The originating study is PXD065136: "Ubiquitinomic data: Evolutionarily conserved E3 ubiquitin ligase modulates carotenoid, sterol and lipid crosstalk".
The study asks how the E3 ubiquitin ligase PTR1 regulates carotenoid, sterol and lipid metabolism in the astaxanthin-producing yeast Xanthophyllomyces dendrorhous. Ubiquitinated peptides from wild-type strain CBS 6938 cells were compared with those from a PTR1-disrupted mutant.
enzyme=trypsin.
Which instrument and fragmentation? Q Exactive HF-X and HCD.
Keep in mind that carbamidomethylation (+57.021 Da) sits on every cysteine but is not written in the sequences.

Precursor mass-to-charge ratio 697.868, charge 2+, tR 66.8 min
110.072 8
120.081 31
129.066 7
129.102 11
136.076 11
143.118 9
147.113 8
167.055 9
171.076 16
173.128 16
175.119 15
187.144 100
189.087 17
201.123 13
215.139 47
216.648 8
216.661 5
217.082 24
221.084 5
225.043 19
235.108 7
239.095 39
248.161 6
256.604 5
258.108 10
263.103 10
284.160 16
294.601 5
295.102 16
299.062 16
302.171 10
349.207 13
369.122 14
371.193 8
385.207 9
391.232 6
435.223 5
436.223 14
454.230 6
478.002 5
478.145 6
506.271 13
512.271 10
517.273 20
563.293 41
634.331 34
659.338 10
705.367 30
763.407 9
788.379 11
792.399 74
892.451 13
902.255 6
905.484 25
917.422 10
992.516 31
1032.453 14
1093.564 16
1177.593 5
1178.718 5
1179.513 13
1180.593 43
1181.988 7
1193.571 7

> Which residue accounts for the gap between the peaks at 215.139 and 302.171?
A difference of 87.032 is observed; it matches serine (S), residue mass 87.032.

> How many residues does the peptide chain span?
A total of 14 residues.

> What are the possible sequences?
TLSTSLSAAGPSFR (confidence 99%)

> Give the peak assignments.
- immonium F, 120.081
- int(AG), 129.066
- int(ST-H2O), 171.076
- int(LS-CO), 173.128
- y1, 175.119
- a2, 187.144
- int(ST), 189.087
- int(LS), 201.123
- b2, 215.139
- int(SF), 235.108
- b3-H2O, 284.160
- b3, 302.171
- b4-H2O, 385.207
- y4, 506.271
- y5, 563.293
- y6, 634.331
- y7, 705.367
- y8, 792.399
- y9, 905.484
- y10, 992.516
- y11, 1093.564
- y12, 1180.593
Probable co-eluting peptide: TDFDEEFYTTK (2+), giving y1 147.113, b2 217.082, y2 248.161, y3 349.207, y4 512.271, y5 659.338, y6 788.379, y7 917.422, y8 1032.453, y9 1179.513